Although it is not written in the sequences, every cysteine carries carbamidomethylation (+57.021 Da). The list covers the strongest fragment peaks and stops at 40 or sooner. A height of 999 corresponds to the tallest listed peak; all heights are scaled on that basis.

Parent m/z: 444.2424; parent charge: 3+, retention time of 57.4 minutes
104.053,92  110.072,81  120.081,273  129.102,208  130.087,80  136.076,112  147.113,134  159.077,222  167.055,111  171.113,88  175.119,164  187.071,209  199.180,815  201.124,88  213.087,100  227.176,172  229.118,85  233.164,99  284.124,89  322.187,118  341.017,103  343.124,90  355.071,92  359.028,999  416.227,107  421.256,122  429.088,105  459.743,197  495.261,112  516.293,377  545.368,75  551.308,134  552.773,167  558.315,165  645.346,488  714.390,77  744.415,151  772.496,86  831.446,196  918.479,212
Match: LLDASSVSHVFR
How sure: 0.99
Mods: none; Molecular formula: C59H95N17O18; Monoisotopic mass: 1329.7041 Da; Mass error: +1.0 ppm; Explained intensity: 56%; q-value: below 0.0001; Protein's organism: Nasonia vitripennis
Ions assigned:
110.072 immonium H
120.081 immonium F
159.077 internal AS
175.119 y1
187.071 internal DA
199.180 a2
201.124 internal LD-28
227.176 b2
229.118 internal LD
322.187 y2
416.227 y7^2
421.256 y3
459.743 y8^2
495.261 y9^2
552.773 y10^2
558.315 y4
645.346 y5
744.415 y6
831.446 y7
918.479 y8

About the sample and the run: The analysed material came from Nasonia vitripennis. Digestion: trypsin. The mass spectrometer used for acquisition was Q Exactive HF.